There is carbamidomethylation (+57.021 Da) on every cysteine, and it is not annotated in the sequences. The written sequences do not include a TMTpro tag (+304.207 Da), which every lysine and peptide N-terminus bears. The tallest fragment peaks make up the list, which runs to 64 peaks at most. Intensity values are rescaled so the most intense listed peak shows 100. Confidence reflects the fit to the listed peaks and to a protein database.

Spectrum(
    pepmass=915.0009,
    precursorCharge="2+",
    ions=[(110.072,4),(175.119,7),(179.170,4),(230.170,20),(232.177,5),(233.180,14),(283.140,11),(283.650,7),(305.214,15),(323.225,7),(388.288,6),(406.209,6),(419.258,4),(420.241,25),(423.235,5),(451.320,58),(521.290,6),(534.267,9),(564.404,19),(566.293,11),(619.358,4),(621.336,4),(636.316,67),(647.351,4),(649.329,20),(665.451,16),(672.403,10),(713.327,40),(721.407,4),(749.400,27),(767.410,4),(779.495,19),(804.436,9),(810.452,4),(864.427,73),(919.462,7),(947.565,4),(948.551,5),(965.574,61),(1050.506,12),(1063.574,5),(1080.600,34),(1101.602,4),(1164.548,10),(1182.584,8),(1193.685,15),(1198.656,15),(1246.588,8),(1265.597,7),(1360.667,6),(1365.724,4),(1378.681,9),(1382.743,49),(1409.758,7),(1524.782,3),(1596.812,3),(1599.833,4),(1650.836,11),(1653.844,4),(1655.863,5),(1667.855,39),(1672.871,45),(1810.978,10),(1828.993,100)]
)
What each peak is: 305.21 (intact tag); 420.24 (b1); 451.32 (y1); 521.29 (b2); 564.40 (y2); 636.32 (b3); 665.45 (y3); 721.41 (a4); 749.40 (b4); 779.50 (y4); 864.43 (b5); 947.57 (y5-H2O); 948.55 (y5-NH3); 965.57 (y5); 1050.51 (b6); 1063.57 (y6-NH3); 1080.60 (y6); 1164.55 (b7); 1193.69 (y7); 1265.60 (b8); 1360.67 (b9-H2O); 1378.68 (b9); 1409.76 (y9); 1828.99 (prec)
Best candidate: DTDIN(+0.98)WNTLK
ID confidence: 0.99
Modified residues: deamidation on N5
Molecular formula: C69[13C]14H131N15[15N]4O26
Error: +0.5 ppm
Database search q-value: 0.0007

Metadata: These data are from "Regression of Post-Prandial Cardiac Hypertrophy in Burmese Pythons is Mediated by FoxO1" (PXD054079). The sample was prepared from Python bivittatus. Recorded for this sample: material: heart ventricle tissue; mixed: pooled feeding timepoints (TMT multiplex). Enzyme: trypsin. Instrument: Q Exactive HF-X. The software merged each recognised isotope cluster into one peak at charge 1.